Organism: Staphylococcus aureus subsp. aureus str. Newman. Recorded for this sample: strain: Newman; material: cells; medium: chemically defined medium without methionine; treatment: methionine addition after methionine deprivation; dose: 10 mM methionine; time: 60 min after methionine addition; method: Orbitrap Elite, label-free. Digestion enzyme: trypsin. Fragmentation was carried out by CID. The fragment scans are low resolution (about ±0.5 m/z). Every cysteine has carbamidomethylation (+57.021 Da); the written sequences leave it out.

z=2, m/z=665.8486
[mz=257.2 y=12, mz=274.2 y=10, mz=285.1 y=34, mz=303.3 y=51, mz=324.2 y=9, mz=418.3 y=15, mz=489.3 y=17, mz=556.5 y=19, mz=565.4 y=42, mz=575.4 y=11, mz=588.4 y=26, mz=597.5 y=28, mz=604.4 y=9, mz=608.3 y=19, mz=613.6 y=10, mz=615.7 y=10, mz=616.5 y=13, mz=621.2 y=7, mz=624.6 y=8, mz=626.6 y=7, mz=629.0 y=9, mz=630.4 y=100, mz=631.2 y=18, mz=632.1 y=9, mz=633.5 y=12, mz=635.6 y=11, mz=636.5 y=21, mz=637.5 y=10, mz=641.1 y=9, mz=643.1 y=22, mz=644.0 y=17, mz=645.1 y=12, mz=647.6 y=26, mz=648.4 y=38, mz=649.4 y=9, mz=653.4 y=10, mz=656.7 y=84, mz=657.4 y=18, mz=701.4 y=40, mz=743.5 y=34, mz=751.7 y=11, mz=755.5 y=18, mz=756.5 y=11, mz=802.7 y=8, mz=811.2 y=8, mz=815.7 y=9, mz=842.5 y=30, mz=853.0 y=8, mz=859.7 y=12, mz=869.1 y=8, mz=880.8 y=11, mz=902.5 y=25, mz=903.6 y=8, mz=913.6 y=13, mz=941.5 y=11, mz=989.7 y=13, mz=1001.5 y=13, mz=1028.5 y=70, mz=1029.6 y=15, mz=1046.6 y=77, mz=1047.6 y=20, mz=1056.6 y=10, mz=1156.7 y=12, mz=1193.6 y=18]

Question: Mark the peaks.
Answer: a2 (257.2), b2 (285.1), y2 (303.3), b3-H2O (324.2), y3 (418.3), b4 (489.3), b5 (588.4), y10(2+) (597.5), y5 (630.4), y5 13C (631.2), precursor-H2O(2+) (656.7), b6 (701.4), y6 (743.5), y7 (842.5), b8 (913.6), y8 (989.7), b9 (1028.5), y9 (1046.6), y9 13C (1047.6), b10 (1156.7), y10 (1193.6)

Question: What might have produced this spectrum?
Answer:
  HFGFVIPDDKR - firm

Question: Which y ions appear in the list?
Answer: y2, y3, y5, y6, y7, y8, y9 and y10.